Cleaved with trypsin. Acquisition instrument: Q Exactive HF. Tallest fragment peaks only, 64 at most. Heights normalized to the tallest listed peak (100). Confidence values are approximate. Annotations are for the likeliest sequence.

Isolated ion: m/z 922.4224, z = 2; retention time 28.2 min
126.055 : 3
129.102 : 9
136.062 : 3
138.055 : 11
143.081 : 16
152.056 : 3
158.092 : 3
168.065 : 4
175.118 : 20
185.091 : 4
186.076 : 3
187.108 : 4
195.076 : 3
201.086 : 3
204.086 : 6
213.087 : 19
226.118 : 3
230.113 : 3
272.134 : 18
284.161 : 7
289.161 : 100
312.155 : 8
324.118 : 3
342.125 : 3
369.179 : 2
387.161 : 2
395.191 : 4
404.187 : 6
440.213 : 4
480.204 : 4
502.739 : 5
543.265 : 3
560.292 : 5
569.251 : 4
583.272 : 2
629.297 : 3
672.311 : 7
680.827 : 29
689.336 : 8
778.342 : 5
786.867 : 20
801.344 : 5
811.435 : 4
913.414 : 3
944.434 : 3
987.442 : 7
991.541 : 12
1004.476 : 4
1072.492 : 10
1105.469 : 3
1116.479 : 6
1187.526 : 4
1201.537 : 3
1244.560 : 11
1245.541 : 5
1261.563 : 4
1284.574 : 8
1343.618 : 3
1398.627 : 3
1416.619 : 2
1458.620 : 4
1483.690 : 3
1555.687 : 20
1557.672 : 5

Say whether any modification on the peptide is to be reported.
No modification to report.

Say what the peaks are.
175.118 (y1), 289.161 (y2), 404.187 (y3), 560.292 (y4), 689.336 (y5), 1004.476 (y8), 502.739 (y8^2), 1261.563 (y11), 680.827 (y12^2), 786.867 (y14^2), 143.081 (b2), 369.179 (b4), 583.272 (b6), 1284.574 (b13), 1555.687 (b15), 778.342 (b15^2), 158.092 (y1-17), 272.134 (y2-17), 387.161 (y3-17), 543.265 (y4-17), 672.311 (y5-17), 801.344 (y6-17), 987.442 (y8-17), 1116.479 (y9-17), 1187.526 (y10-17), 1244.560 (y11-17), 1343.618 (y12-17), 913.414 (parent-18^2), 185.091 (internal PD-28), 187.108 (internal SV), 201.086 (internal AE), 213.087 (internal PD), 312.155 (internal PDV), 440.213 (internal PDVGA)

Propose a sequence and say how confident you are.
AAEPDVGAESVEERDNR
How sure: secure

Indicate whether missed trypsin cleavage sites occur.
1 found, after R14.